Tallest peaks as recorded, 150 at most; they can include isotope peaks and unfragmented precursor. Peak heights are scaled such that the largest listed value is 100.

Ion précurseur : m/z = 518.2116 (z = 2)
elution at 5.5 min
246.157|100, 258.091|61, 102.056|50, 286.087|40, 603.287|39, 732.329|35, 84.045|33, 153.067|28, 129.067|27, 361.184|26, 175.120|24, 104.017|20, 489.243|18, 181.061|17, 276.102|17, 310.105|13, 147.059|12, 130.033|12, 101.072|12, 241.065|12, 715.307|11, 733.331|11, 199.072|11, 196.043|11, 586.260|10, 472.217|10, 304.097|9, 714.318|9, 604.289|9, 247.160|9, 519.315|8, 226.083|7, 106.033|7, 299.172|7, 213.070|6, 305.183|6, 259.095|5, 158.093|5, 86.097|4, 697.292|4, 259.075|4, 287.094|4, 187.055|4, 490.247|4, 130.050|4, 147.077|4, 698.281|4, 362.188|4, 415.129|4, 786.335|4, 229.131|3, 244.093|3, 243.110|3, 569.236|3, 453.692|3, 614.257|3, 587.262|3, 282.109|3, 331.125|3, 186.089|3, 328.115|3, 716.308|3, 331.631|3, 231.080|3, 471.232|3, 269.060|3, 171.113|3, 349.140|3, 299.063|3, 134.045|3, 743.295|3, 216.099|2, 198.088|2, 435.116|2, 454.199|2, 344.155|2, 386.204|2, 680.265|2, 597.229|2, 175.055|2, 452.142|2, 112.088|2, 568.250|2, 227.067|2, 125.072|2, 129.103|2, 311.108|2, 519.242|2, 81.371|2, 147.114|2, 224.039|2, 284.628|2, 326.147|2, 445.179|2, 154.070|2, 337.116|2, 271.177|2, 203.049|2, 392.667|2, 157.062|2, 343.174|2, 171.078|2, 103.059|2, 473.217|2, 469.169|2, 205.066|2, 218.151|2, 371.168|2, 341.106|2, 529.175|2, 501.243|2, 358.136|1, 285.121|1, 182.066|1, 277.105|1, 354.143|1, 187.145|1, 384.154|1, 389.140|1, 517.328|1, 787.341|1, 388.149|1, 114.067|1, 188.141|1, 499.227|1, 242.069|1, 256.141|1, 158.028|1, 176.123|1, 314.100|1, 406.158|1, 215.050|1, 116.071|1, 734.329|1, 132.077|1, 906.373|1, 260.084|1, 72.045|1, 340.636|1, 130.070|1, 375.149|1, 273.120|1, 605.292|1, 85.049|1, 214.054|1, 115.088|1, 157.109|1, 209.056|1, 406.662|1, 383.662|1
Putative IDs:
1. EC[Propionamide]ENQDAR - very likely
Modifications: propionamide on C2
Calculated mass: 1034.4087 Da
Error: -0.1 ppm
Share of listed intensity explained: 55%
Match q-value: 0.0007
Precursor neutral mass: 1034.409 Da
Residues whose order the peaks leave open: none
Interpreted peaks: 84.045 -> E-H2O immonium, 85.049 -> E-H2O immonium iso1, 101.072 -> Q immonium, 102.056 -> a1, 103.059 -> a1 iso1, 112.088 -> R-NH3 immonium, 157.109 -> y1-H2O, 158.093 -> y1-NH3, 175.120 -> y1, 176.123 -> y1 iso1, 216.099 -> EN-CO internal, 226.083 -> EN-H2O internal, 229.131 -> y2-NH3, 243.110 -> NQ internal, 244.093 -> EN internal, 246.157 -> y2, 247.160 -> y2 iso1, 276.102 -> a2, 277.105 -> a2 iso1, 286.087 -> b2-H2O, 304.097 -> b2, 343.174 -> y3-H2O, 344.155 -> y3-NH3, 358.136 -> NQD internal, 361.184 -> y3, 362.188 -> y3 iso1, 415.129 -> b3-H2O, 445.179 -> y7-NH3^2+, 453.692 -> y7^2+, 471.232 -> y4-H2O, 472.217 -> y4-NH3, 473.217 -> y4-NH3 iso1, 489.243 -> y4, 490.247 -> y4 iso1, 529.175 -> b4-H2O, 586.260 -> y5-NH3, 587.262 -> y5-NH3 iso1, 603.287 -> y5, 604.289 -> y5 iso1, 605.292 -> y5 iso2, 714.318 -> y6-H2O, 715.307 -> y6-NH3, 716.308 -> y6-NH3 iso1, 732.329 -> y6, 733.331 -> y6 iso1, 734.329 -> y6 iso2, 906.373 -> y7

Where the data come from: Sample origin: Homo sapiens. Conditions of this sample: material: brain tissue, Brodmann area 39; extract: sarkosyl-insoluble fraction; clinical group: progressive supranuclear palsy. Protease for the digest: trypsin. Fragmentation was carried out by HCD, with Q Exactive HF as the instrument.